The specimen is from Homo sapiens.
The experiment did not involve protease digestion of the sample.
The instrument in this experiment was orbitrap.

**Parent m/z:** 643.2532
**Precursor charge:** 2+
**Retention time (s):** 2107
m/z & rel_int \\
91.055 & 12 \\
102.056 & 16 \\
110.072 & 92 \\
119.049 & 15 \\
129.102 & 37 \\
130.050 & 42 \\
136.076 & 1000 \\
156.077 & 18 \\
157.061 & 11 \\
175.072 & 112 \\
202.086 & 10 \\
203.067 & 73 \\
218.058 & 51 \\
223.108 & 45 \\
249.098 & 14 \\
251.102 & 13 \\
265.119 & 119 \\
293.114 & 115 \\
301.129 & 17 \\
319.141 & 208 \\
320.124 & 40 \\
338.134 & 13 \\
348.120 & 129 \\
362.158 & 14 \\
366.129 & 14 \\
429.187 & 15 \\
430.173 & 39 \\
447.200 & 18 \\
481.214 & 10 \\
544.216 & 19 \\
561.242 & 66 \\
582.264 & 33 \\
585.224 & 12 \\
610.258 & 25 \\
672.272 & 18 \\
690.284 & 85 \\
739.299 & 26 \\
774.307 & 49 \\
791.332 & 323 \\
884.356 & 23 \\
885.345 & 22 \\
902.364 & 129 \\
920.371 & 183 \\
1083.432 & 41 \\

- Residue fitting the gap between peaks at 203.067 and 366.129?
  The spacing of 163.062 matches tyrosine (Y), whose residue mass is 163.063.

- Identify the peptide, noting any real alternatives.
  {"DSYETENQHY": "very strong"}

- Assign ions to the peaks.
  102.056 is E immonium; 110.072 is H immonium; 136.076 is Y immonium; 175.072 is a2; 203.067 is b2; 223.108 is int SY-CO; 251.102 is int SY; 265.119 is int YE-CO; 293.114 is int YE; 301.129 is y2-H2O; 319.141 is y2; 338.134 is a3; 348.120 is b3-H2O; 366.129 is b3; 429.187 is y3-H2O; 430.173 is y3-NH3; 447.200 is y3; 544.216 is y4-NH3; 561.242 is y4; 672.272 is y5-H2O; 690.284 is y5; 774.307 is y6-NH3; 791.332 is y6; 902.364 is y7-H2O; 920.371 is y7; 1083.432 is y8

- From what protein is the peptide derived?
  Inositol polyphosphate multikinase (IPMK, Q8NFU5), residues 189 to 198.

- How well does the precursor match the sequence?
  The calculated m/z is 643.2520, so the error is +1.8 ppm.